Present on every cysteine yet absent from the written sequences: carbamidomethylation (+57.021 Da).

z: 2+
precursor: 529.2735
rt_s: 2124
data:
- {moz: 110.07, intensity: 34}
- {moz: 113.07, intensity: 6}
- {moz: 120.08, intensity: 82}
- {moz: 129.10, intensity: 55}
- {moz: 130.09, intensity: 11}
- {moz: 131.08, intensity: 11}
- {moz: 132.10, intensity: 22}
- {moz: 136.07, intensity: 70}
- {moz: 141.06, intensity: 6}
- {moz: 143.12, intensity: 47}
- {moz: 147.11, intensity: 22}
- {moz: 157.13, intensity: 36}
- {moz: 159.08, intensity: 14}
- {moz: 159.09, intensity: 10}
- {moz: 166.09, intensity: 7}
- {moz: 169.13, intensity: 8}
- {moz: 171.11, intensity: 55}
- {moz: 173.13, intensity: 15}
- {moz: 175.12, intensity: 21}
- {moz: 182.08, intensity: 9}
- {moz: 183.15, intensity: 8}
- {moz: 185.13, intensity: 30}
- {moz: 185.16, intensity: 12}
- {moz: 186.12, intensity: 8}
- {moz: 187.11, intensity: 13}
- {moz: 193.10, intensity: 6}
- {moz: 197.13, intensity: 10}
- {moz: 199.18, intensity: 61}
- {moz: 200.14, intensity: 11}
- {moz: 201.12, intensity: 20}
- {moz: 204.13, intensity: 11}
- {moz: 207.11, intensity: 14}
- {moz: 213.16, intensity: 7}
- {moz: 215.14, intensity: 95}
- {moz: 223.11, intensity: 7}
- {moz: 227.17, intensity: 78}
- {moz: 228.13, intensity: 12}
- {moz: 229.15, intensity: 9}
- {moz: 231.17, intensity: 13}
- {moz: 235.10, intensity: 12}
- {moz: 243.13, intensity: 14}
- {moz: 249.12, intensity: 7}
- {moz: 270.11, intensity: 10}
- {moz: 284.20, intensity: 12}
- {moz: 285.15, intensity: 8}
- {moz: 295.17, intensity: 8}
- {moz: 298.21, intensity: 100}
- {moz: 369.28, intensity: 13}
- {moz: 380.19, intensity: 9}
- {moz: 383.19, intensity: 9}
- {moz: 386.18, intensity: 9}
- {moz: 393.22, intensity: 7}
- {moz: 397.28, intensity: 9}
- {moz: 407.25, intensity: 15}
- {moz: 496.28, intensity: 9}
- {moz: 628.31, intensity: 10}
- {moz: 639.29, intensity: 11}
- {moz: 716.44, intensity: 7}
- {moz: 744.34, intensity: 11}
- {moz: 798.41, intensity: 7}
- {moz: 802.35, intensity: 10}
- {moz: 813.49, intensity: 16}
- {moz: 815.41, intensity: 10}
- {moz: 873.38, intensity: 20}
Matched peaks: imm. H = 110.07; imm. F = 120.08; a2 = 157.13; b2 = 185.13; y2-H2O = 197.13; y2 = 215.14; b4 = 393.22; b7 = 744.34
First choice: ALAHFM[+15.9949]GVPV
Reliability: very low, 25%
Alternative assignments: other, moderate, 75%
Precursor neutral mass: 1056.532 Da

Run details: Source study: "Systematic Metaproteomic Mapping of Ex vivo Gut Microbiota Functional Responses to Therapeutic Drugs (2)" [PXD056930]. Recorded for this sample: organism: human gut metagenome; material: feces (ex vivo cultured gut microbiota). The digest was prepared with trypsin. MS2 spectra: HCD, acquired on Orbitrap Exploris 480.